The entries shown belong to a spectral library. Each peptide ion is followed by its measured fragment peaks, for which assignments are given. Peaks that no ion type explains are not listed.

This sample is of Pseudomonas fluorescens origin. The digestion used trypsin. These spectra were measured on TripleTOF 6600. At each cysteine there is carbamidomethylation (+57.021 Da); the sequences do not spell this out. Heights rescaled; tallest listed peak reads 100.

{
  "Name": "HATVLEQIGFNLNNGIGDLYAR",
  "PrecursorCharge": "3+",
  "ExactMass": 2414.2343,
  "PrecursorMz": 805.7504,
  "mz": [86.097,120.081,175.122,209.105,246.158,409.218,522.300,633.328,637.329,651.342,660.331,694.349,761.393,779.401,807.438,861.448,864.456,874.469,875.473,892.488,932.485,949.510,961.485,978.497,1075.514,1078.564,1092.543,1096.569,1188.608,1192.602,1205.628,1210.619,1302.648,1319.664,1323.705,1437.750,1466.746,1506.734,1523.755,1551.768,1591.771,2170.108],
  "intensity": [15,14,2,4,2,20,39,3,11,23,3,100,4,76,20,4,55,2,5,45,2,40,4,35,7,2,84,21,3,2,12,19,7,17,12,4,3,8,20,2,3,4],
  "annotation": ["immonium L/I","immonium F","y1","b2","y2","b4","b5","b6-H2O","y5","b6","y12 2+","y6","b7-H2O","b7","y7","b16 2+","y8","b8-H2O","b8-NH3","b8","b9-NH3","b9","y9-NH3","y9","y10-NH3","b10-H2O","y10","b10","y11-NH3","b11-H2O","y11","b11","y12-NH3","y12","b12","b13","y13","y14-NH3","y14","b14","b15-NH3","b20"]
}
Certainty: secure